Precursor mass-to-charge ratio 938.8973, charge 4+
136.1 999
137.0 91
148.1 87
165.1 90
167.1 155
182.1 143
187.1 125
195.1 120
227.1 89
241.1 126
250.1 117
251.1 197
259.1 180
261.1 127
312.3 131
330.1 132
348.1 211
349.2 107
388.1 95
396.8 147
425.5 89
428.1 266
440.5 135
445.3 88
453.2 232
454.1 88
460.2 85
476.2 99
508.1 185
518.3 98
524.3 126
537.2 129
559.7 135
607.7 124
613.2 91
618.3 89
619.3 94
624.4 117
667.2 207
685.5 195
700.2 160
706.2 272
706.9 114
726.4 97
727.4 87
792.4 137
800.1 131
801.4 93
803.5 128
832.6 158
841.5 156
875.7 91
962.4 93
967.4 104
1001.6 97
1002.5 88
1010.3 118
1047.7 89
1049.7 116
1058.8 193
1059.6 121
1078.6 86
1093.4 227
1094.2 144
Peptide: T[Phospho]PS[Phospho]PPEEPS[Phospho]PLPS[Phospho]PTASPNHT[Phospho]LAPASPAPVRPR
ID confidence: 35%
Close rivals: T[Phospho]PS[Phospho]PPEEPS[Phospho]PLPSPTAS[Phospho]PNHT[Phospho]LAPASPAPVRPR [15%]; T[Phospho]PS[Phospho]PPEEPS[Phospho]PLPS[Phospho]PTAS[Phospho]PNHTLAPASPAPVRPR [15%]; T[Phospho]PS[Phospho]PPEEPS[Phospho]PLPSPT[Phospho]ASPNHT[Phospho]LAPASPAPVRPR [10%]; anything else [25%]
Same sequence; the site is what is uncertain.
Measured neutral mass: 3751.560 Da
Fragment assignments under the best match:
251.1 a2
261.1 b2-H2O
428.1 b3-H2O or y3
624.4 y5
792.4 y7
1047.7 y10

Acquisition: Derived from Mus musculus. The mass spectrometer was Orbitrap Fusion Lumos. Expect fragment mass errors of up to 0.5 m/z.